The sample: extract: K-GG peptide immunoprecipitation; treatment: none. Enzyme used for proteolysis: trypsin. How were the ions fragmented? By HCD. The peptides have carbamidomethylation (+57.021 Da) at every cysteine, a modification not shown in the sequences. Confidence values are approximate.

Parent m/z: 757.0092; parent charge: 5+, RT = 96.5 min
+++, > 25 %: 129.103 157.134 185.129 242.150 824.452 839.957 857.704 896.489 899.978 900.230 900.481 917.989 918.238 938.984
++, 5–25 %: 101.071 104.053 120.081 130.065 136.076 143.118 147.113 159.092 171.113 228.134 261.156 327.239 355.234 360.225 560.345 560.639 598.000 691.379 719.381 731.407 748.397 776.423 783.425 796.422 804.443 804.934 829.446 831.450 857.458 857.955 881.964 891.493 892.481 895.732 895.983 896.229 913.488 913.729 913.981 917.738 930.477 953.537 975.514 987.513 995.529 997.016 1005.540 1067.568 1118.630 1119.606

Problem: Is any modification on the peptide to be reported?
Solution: Modifications to report: none.

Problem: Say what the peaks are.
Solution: y1 +K 147.11, y2 +N 261.16, y3 +V 360.23, y5 +SL 560.35, y6 +M 691.38, y8 +SL 891.49, y9 +N 1005.54, y10 +L 1118.63, y13++ +SQK 731.41, y14++ +W 824.45, y15++ +D 881.96, y16++ +N 938.98, y17++ +L 995.53, y25+++ 975.51, b2 +LA 185.13, b3 +G 242.15, b4 +I 355.23, b15++ 839.96, b16++ +L 896.49, b16+++ 598.00, b19++ +LND 1067.57, y1-H2O 129.10, y16-NH3++ 930.48, b15-NH3++ 831.45, a2 157.13, a4 327.24, internal-GI-CO 143.12, internal-GI 171.11, internal-IN 228.13, Imm-Q 101.07, Imm-M 104.05, Imm-F 120.08, Imm-W 159.09

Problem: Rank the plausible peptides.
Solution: LAGIINFQRPKDPNNLLNDWSQKLNSLMSLVNK
Confidence in the match: high